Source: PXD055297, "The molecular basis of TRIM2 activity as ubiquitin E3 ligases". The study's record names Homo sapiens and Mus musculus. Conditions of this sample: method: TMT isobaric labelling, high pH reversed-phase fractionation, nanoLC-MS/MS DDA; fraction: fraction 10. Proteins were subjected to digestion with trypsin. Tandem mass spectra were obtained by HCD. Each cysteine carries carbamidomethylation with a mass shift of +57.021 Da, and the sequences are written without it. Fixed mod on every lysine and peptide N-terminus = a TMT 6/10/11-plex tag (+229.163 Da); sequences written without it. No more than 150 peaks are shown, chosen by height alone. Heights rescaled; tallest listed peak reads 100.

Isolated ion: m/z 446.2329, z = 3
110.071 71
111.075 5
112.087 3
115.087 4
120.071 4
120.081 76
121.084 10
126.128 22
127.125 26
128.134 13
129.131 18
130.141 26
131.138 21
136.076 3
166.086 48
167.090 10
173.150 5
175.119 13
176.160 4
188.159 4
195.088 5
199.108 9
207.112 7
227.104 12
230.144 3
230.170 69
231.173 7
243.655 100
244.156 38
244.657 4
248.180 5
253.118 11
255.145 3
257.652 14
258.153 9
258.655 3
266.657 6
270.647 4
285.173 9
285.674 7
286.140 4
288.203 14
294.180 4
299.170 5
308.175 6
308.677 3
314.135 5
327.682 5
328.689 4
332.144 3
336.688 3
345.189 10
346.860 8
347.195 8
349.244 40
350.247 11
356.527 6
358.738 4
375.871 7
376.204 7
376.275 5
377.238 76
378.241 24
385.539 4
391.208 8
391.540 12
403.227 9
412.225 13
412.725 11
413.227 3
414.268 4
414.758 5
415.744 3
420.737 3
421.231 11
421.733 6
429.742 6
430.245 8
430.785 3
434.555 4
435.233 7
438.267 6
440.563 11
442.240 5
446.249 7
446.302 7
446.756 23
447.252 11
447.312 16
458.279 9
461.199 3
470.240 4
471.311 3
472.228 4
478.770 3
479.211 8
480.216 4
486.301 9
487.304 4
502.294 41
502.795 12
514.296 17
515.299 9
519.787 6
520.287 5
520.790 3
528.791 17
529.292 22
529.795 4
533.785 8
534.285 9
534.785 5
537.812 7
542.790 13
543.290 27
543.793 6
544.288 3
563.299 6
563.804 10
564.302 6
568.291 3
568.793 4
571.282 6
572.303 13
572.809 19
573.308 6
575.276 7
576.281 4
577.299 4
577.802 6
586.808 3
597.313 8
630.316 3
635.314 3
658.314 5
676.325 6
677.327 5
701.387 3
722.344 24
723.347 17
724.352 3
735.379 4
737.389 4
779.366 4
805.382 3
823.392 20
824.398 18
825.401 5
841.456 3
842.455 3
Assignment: FHTSRPESF (99%)
Modifications: only the fixed ones; Molecular formula: C58[13C]4H90N15[15N]O17; Monoisotopic mass: 1335.6774 Da; Intensity explained: 53%; Backbone bonds with an ion: 7 of 8; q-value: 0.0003; Neutral mass: 1335.677 Da
Labelled peaks: immonium F at 120.081, b1 at 377.238, immonium H at 110.071, whole tag at 230.170, y1 at 166.086, a1 at 349.244, reporter ion at 130.141, reporter ion at 127.125, y6 at 722.344, b1 iso1 at 378.241, reporter ion at 126.128, reporter ion at 131.138, y7 at 823.392, y7 iso1 at 824.398, reporter ion at 129.131, b2 at 514.296, y6 iso1 at 723.347, b2^2 at 257.652, reporter ion at 128.134, b7^2 at 542.790, internal PE at 227.104, a1 iso1 at 350.247, b5-NH3^2 at 421.231, y2 at 253.118, immonium F iso1 at 121.084, internal TSR at 345.189, y1 iso1 at 167.090, b2^2 iso1 at 258.153, b7-H2O^2 iso1 at 534.285, b2 iso1 at 515.299, a2 at 486.301, internal PE-CO at 199.108, b7-H2O^2 at 533.785, y4 at 479.211, whole tag iso1 at 231.173, b3^2 at 308.175, b5-NH3^2 iso1 at 421.733, b5^2 at 429.742, internal PES at 314.135, immonium H iso1 at 111.075, y7 iso2 at 825.401, b3-H2O^2 at 299.170, internal TSRP at 442.240, b7-H2O^2 iso2 at 534.785, a2 iso1 at 487.304, y4 iso1 at 480.216, b8-H2O^2 at 577.299, b5-H2O^2 at 420.737, immonium R-NH3 at 112.087, b3^2 iso1 at 308.677, y5 at 635.314, y7-H2O at 805.382, y4-H2O at 461.199, b5-NH3 at 841.456, y6 iso2 at 724.352, b5-NH3 iso1 at 842.455, b2^2 iso2 at 258.655